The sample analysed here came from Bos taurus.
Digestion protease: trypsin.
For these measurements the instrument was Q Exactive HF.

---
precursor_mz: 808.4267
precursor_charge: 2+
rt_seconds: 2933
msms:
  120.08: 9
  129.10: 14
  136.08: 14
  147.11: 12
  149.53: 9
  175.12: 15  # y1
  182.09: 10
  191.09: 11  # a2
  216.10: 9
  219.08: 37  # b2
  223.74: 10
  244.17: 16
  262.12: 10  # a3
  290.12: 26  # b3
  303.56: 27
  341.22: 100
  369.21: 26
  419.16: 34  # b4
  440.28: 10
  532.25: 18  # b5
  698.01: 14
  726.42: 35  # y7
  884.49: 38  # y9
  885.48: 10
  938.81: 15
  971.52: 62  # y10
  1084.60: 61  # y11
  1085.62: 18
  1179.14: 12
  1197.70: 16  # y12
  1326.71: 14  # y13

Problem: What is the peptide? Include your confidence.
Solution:
* M[Oxidation]AAEILSGTPAAAQLR: secure

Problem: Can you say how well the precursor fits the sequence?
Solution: Error in ppm: -0.7 (calculated m/z 808.4272).

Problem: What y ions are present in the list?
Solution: y1, y7, y9, y10, y11, y12 and y13.

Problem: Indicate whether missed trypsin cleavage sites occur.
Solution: None were missed.

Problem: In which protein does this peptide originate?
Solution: Podocin (NPHS2, A0AAA9TRZ2), residues 362 to 377.